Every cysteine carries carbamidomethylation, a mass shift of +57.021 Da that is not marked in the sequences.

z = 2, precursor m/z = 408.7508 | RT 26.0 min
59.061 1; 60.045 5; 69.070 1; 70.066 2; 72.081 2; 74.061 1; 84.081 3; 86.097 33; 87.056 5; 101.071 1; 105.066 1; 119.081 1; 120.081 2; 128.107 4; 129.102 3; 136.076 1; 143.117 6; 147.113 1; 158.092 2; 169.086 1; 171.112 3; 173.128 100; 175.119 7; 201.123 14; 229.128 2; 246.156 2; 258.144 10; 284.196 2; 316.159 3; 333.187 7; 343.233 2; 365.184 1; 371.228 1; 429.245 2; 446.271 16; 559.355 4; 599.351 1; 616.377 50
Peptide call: SIGILSAR 99%
Modifications: none | Chemical formula: C35H65N11O11 | Calculated mass: 815.4865 Da | Error: +0.7 ppm | Backbone bonds with an ion: 6 of 7 | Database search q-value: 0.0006 | Source protein: BMC domain protein (HMP0721_2479, E6MKE3) | Protein positions: 70-77 | Species: Pseudoramibacter alactolyticus | Precursor neutral mass: 815.487 Da
Annotated peaks: 175.12 [y(1)], 246.16 [y(2)], 333.19 [y(3)], 446.27 [y(4)], 559.36 [y(5)], 616.38 [y(6)], 201.12 [b(2)], 258.14 [b(3)], 371.23 [b(4)], 158.09 [y(1)-17], 229.13 [y(2)-17], 316.16 [y(3)-17], 429.25 [y(4)-17], 599.35 [y(6)-17], 60.05 [a(1)], 173.13 [a(2)], 343.23 [a(4)], 143.12 [internal-IG-28], 171.11 [internal-IG], 284.20 [internal-IGI], 86.10 [Imm-L/I]

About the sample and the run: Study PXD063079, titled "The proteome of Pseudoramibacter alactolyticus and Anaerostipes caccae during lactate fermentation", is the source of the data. The study's record names Anaerostipes caccae and Pseudoramibacter alactolyticus. Recorded for this sample: material: cells; time: mid-exponential phase. Digested with trypsin. Fragmentation by HCD; spectra measured on Q Exactive.